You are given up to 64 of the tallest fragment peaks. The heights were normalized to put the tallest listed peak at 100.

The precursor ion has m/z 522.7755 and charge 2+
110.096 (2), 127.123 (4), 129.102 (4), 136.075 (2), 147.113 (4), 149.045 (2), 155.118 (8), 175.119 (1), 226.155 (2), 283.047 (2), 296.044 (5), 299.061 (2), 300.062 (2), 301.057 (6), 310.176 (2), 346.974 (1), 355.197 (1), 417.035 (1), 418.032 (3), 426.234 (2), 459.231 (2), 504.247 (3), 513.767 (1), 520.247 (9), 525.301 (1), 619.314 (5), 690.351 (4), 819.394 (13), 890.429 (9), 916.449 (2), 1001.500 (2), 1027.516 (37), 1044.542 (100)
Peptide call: (+26)-KAEAVGSGSGR (confidence 80%); something unlisted (confidence 20%)
Measured neutral mass: 1043.536 Da
Labelled peaks:
110.096 2 ?
127.123 4 a_1
129.102 4 ?
136.075 2 ?
147.113 4 ?
149.045 2 ?
155.118 8 b_1
175.119 1 y_1
226.155 2 b_2
283.047 2 ?
296.044 5 ?
299.061 2 ?
300.062 2 ?
301.057 6 ?
310.176 2 ?
346.974 1 ?
355.197 1 b_3
417.035 1 ?
418.032 3 ?
426.234 2 b_4
459.231 2 ?
504.247 3 ?
513.767 1 precursor-H2O(2+)
520.247 9 y_6
525.301 1 b_5
619.314 5 y_7
690.351 4 y_8
819.394 13 y_9
890.429 9 y_10
916.449 2 ?
1001.500 2 ?
1027.516 37 ?
1044.542 100 precursor

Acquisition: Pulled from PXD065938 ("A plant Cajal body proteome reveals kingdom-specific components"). The sample was taken from Nicotiana benthamiana. Formaldehyde-fixed leaves; FANS then FAPS of CoilinA-GFP particles, ultracentrifugation; or TurboID biotin labelling with streptavidin enrichment. SDS-PAGE in-gel digestion, C18 StageTips; nanoLC-MS/MS on Exploris 480 (top20 HCD) or Q Exactive HF (top7). Recorded for this sample: material: leaf nuclear fractions and isolated Cajal bodies; extract: fluorescence-activated sorted nuclei and particles, crosslink reversed; method: label-free, Orbitrap Exploris 480, top20 HCD; pooled peak list. Protein digestion was performed with trypsin. Where isotope peaks gave a fragment's charge, it was converted to its singly charged m/z.